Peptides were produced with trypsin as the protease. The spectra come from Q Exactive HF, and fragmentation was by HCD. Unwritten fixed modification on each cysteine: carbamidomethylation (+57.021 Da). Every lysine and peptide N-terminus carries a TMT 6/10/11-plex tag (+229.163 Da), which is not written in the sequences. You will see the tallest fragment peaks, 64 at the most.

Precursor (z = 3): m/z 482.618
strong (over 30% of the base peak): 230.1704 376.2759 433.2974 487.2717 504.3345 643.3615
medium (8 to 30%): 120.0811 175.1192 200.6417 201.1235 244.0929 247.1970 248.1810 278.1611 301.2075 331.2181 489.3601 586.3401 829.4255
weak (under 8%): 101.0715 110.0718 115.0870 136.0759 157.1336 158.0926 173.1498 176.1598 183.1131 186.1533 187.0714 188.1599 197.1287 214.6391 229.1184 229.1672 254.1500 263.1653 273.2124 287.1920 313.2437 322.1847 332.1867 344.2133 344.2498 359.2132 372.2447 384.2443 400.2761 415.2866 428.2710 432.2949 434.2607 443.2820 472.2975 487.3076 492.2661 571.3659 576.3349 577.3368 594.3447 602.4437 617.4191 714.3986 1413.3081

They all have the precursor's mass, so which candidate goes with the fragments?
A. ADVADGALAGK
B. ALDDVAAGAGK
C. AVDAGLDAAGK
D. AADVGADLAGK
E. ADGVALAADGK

D fits best. The matched b and y ions number 7 for A, 4 for B, 7 for C, 11 for D and 4 for E.

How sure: 99%
Matched peaks: 187.0714 [int AD] | 201.1235 [int DL-28] | 229.1184 [int DL] | 230.1704 [cleaved tag] | 244.0929 [int GAD] | 273.2124 [a1] | 301.2075 [b1] | 344.2498 [a2] | 372.2447 [b2] | 376.2759 [y1] | 415.2866 [y2-18] | 433.2974 [y2] | 487.2717 [b3] | 487.3076 [y3-17] | 504.3345 [y3] | 586.3401 [b4] | 617.4191 [y4] | 643.3615 [b5] | 714.3986 [b6] | 829.4255 [b7]